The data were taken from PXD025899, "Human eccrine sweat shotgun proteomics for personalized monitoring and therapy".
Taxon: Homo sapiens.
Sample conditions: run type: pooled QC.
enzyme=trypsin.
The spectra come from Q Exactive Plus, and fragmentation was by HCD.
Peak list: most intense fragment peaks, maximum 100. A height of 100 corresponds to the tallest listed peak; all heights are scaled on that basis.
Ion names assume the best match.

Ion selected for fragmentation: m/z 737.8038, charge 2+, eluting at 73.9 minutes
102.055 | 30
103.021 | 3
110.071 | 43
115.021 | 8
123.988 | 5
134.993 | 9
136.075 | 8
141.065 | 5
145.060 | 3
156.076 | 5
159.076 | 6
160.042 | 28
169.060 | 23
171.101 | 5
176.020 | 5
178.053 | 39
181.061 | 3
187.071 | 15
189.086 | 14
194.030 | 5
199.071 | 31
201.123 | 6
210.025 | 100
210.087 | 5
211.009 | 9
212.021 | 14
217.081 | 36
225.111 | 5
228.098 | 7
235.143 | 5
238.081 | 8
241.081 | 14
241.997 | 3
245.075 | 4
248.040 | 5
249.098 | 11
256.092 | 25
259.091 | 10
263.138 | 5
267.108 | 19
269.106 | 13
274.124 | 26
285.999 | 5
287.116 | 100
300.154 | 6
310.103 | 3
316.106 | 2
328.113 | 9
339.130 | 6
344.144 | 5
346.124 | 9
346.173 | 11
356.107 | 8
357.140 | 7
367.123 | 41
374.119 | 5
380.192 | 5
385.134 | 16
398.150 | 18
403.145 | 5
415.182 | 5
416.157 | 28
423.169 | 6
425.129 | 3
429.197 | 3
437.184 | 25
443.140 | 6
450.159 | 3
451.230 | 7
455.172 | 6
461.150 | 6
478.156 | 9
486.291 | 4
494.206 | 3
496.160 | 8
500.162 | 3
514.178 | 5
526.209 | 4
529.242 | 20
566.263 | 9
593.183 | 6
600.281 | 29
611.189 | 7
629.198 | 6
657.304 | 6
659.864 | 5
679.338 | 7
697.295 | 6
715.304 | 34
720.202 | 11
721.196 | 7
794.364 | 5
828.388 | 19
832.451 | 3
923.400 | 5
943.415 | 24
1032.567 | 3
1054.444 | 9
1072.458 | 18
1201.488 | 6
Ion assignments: y2 287.116, y3 416.157, y4 529.242, y5 600.281, y6 715.304, y7 828.388, y8 943.415, y9 1072.458, b2 187.071, b4 403.145, y2-H2O 269.106, y3-H2O 398.150, y6-H2O 697.295, y9-H2O 1054.444, b2-H2O 169.060, b3-H2O 256.092, b4-H2O 385.134, b5-H2O 514.178, b6-H2O 629.198, a1 102.055, a2 159.076, int(LDA) 300.154, int(SEE-H2O) 328.113, int(DLD) 344.144, int(SEE) 346.124, int(EED-H2O) 356.107, int(EED) 374.119, int(LEH) 380.192, int(DLDA) 415.182, int(DALE) 429.197, int(ALEH) 451.230, int(SEED) 461.150, imm. H 110.071
Rank 1: EGSEEDLDALEHM [0.99]
PTMs: none
Molecular formula: C59H91N15O27S
Calculated monoisotopic mass: 1473.5930 Da
Error: +0.1 ppm
Share of listed intensity explained: 44%
Bond coverage: 9 of 12
Protein match: Caspase-14 (CASP14, P31944)
Precursor neutral mass: 1473.593 Da
Cleavage: one end was not made by the enzyme
Order not fixed by the main ion series: E1-G2, S3-E4, H12-M13